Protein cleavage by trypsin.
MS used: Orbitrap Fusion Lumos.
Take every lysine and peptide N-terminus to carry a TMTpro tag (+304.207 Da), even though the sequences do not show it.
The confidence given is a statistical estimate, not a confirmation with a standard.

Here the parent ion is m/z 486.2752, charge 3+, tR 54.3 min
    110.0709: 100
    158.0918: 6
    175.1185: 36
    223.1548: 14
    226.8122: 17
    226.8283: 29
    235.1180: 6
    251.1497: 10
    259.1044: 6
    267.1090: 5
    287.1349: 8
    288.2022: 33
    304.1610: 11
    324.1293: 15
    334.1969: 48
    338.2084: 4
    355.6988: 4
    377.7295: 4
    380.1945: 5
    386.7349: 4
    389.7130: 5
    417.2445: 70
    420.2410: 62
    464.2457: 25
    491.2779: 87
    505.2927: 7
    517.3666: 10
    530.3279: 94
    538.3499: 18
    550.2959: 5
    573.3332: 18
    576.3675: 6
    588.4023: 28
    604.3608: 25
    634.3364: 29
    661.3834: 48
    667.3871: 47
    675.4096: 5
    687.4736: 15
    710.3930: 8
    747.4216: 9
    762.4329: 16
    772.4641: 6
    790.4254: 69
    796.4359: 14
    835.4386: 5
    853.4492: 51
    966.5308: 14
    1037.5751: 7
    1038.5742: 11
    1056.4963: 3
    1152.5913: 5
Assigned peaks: 110.0709 is imm H; 530.3279 is y4; 491.2779 is b2; 417.2445 is y3; 790.4254 is b5; 420.2410 is b1; 853.4492 is y7; 334.1969 is y5++; 661.3834 is b4; 667.3871 is y5; 175.1185 is y1; 464.2457 is b6++; 604.3608 is b3; 762.4329 is a5; 324.1293 is int GEH; 966.5308 is y8; 796.4359 is y6; 223.1548 is int HI-CO; 304.1610 is y2; 251.1497 is int HI; 287.1349 is y2-NH3; 1037.5751 is y9; 576.3675 is a3; 158.0918 is y1-NH3; 835.4386 is y7-H2O; 267.1090 is int EH; 380.1945 is int EHI; 389.7130 is y6-H2O++
Sequences that fit:
1. DALGEHILER	0.99
Elemental formula: C57[13C]7H106N16[15N]2O20; Explained intensity: 76%; Bond coverage: 9 of 9; Neutral mass: 1455.804 Da; Order not fixed by the main ion series: none
Further peaks fit a co-eluting peptide: LVAVPHSK, 3+, precursor 486.98. Ions: 517.3666 is b2; 538.3499 is y2; 588.4023 is b3; 675.4096 is y3; 687.4736 is b4; 772.4641 is y4